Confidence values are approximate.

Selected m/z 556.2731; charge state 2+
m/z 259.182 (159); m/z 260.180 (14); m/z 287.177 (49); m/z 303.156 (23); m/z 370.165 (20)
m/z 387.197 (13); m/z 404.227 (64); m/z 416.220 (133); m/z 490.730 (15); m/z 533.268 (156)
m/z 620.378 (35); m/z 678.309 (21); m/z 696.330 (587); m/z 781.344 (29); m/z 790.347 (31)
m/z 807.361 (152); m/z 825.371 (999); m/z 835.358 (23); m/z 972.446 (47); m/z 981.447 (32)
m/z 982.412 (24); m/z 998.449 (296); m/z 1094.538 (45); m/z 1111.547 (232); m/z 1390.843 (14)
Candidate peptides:
  [Delta:H(2)C(2)]-IFEYETQR	probable
Modified residues: an acetaldehyde adduct on the N-terminus
Monoisotopic mass: 1110.5346 Da
Precursor mass error: -2.6 ppm
Explained intensity: 81%
Backbone bonds with an ion: 5 of 7
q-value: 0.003
Neutral mass: 1110.532 Da
Order taken from the database: T6-R8
Fragment matches: 259.182 (a2), 287.177 (b2), 387.197 (y3-NH3), 404.227 (y3), 416.220 (b3), 533.268 (y4), 696.330 (y5), 807.361 (y6-H2O), 825.371 (y6), 972.446 (y7), 1111.547 (precursor)

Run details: Organisms in this study: Caenorhabditis elegans and Homo sapiens. Recorded for this sample: strain: Flp-In T-REx 293 (HEK293-derived). The proteins had been digested by trypsin. Mass spectrometer used: timsTOF Pro.